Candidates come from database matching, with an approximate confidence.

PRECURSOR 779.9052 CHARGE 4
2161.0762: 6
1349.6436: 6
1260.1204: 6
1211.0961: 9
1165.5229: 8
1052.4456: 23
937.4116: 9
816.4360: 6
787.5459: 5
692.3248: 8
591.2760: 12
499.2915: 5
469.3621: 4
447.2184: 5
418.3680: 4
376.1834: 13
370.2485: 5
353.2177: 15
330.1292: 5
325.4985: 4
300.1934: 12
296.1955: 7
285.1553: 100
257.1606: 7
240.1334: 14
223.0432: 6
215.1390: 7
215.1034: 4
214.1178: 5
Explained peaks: 214.1178 internal NV, 215.1034 internal VD, 215.1390 internal IT, 257.1606 a3, 285.1553 b3, 300.1934 internal TVV, 330.1292 internal VDD, 376.1834 y4, 447.2184 y5, 499.2915 b5, 591.2760 y7, 692.3248 y8, 937.4116 y11, 1052.4456 y12, 1165.5229 y13, 1260.1204 y26 2+, 1349.6436 y15
Best hit: ANVITVVDDGDVDKVVKAILDSASTGSAGDGK
Reliability: 90%
Other contenders: none
Modifications: none; Calculated monoisotopic mass: 3115.5885 Da; Mass error: +1.0 ppm; Protein: Nitrogen regulatory protein P-II (NVIE_013340, A0A060HPU0); Position in protein: 61-92; Observed mass: 3115.592 Da; Order taken from the database: A1-V3, I4-T5, V7-K17, A18-I19, S22-S24, G26-S27, G29-K32

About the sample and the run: The sample was sourced from Nitrososphaera viennensis EN76. Sample conditions: strain: EN76; material: cells; treatment: copper limitation (TETA chelator); time: 13 days; extract: TRIzol protein extract. Proteins were proteolysed with trypsin. Instrument of acquisition: Q Exactive Plus. Fragment peaks have been charge-reduced to 1+ wherever their charge could be determined.